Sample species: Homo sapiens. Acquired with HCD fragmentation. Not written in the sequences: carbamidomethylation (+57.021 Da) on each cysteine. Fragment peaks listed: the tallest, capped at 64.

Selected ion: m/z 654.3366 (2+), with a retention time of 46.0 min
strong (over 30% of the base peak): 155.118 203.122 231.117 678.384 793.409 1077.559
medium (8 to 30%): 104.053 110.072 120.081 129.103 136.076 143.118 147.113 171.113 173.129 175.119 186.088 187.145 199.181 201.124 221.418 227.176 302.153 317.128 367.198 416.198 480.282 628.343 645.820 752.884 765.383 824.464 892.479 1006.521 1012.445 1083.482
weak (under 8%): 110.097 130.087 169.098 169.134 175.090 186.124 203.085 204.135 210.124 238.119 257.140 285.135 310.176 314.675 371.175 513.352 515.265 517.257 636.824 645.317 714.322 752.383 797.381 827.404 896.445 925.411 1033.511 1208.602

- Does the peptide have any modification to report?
  No, none.

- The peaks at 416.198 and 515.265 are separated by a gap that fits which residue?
  The gap amounts to 99.067; the matching residue is valine (V) at residue mass 99.068.

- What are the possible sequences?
  * VMANVDPTIGYK, probability 99%

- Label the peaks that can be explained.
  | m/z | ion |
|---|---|
| 147.113 | y1 |
| 310.176 | y2 |
| 367.198 | y3 |
| 480.282 | y4 |
| 678.384 | y6 |
| 793.409 | y7 |
| 892.479 | y8 |
| 1006.521 | y9 |
| 1077.559 | y10 |
| 1208.602 | y11 |
| 231.117 | b2 |
| 302.153 | b3 |
| 416.198 | b4 |
| 515.265 | b5 |
| 129.103 | y1-H2O |
| 130.087 | y1-NH3 |
| 203.122 | a2 |
| 645.820 | p-NH3(2+) |
| 143.118 | internal-IG-CO |
| 171.113 | internal-IG |
| 175.090 | internal-MA-CO |
| 186.088 | internal-AN |
| 203.085 | internal-MA |
| 317.128 | internal-MAN |
| 104.053 | imm(M) |
| 136.076 | imm(Y) |